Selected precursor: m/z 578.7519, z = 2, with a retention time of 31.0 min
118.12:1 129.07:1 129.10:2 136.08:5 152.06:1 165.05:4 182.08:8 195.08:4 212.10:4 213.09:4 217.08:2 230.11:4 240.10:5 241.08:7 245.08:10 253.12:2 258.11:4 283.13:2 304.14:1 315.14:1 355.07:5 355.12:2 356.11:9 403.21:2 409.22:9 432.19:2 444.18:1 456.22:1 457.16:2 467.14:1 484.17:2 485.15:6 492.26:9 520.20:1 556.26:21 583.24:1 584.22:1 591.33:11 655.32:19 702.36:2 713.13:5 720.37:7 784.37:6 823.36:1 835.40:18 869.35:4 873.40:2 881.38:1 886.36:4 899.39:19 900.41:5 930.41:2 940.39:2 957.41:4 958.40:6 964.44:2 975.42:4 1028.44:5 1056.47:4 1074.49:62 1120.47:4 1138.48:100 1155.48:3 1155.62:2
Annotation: 182.08 is y1 +Y; 253.12 is y2 +A; 409.22 is y3 +R; 556.26 is y4 +M[+15.9949]; 655.32 is y5 +V; 784.37 is y6 +E; 899.39 is y7 +D; 1028.44 is y8 +E; 258.11 is b2 +QE; 975.42 is b8; 492.26 is y4-CH4SO; 591.33 is y5-CH4SO; 720.37 is y6-CH4SO; 835.40 is y7-CH4SO; 881.38 is y7-H2O; 964.44 is y8-CH4SO; 240.10 is b2-H2O; 241.08 is b2-NH3; 355.12 is b3-H2O; 356.11 is b3-NH3; 484.17 is b4-H2O; 485.15 is b4-NH3; 583.24 is b5-H2O; 584.22 is b5-NH3; 444.18 is b7-NH3²⁺; 957.41 is b8-H2O; 958.40 is b8-NH3; 230.11 is a2; 403.21 is internal VM[+15.9949]R; 136.08 is immonium Y
Sequence: QEDEVM[+15.9949]RAY - 99%
Molecular formula: C47H73N13O19S | Precursor mass error: +2.3 ppm | Backbone bonds with an ion: 8 of 8 | Taxon: Homo sapiens | Neutral mass: 1155.489 Da | Order taken from the database: none

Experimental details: Material from Homo sapiens was analysed. Recorded for this sample: material: primary tumor tissue (sigmoid colon); clinical group: colon adenocarcinoma; extract: HLA class I peptides (W6/32 immunoprecipitation). No protease was used to prepare these peptides. MS instrument: Orbitrap Ascend.